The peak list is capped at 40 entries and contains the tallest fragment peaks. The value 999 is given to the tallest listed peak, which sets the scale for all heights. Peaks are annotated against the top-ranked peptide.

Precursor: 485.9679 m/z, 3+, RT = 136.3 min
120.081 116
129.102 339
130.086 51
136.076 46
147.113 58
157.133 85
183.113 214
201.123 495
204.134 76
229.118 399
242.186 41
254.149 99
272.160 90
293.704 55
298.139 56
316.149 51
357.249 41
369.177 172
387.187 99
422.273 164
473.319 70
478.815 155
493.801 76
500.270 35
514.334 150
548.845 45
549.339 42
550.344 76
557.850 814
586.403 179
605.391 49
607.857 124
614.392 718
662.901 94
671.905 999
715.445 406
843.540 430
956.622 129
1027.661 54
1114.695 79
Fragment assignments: 147.11 y1 +K | 204.13 y2 +G | 473.32 y4 +RL | 586.40 y5 +I | 293.70 y5²⁺ | 715.45 y6 +E | 843.54 y7 +K | 422.27 y7²⁺ | 956.62 y8 +I | 478.82 y8²⁺ | 1027.66 y9 +A | 514.33 y9²⁺ | 1114.70 y10 +S | 557.85 y10²⁺ | 614.39 y11²⁺ +I | 671.91 y12²⁺ +D | 229.12 b2 +LD | 500.27 b5 +ISA | 129.10 y1-H2O | 130.09 y1-NH3 | 548.85 y10-H2O²⁺ | 549.34 y10-NH3²⁺ | 605.39 y11-H2O²⁺ | 662.90 y12-H2O²⁺ | 201.12 a2 | 242.19 internal IK | 254.15 internal ISA-H2O | 272.16 internal ISA | 298.14 internal DIS-H2O | 316.15 internal DIS | 387.19 internal DISA
Call: LDISAIKEIRLGK
Estimated probability: 0.99
Modifications: none
Elemental formula: C65H118N18O19
Theoretical neutral mass: 1454.8821 Da
Explained intensity: 87%
Backbone bonds with an ion: 11 of 12
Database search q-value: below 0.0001
Taxon: Homo sapiens
Order taken from the database: R10-L11

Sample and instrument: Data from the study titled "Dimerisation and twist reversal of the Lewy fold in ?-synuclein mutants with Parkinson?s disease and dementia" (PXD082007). The sample is from Homo sapiens. Recorded for this sample: material: brain; extract: sarkosyl-insoluble fraction; clinical group: Parkinson's disease; method: label-free LC-MS/MS, Q Exactive Plus. Digestion protease: trypsin. The peptide ions were fragmented by HCD.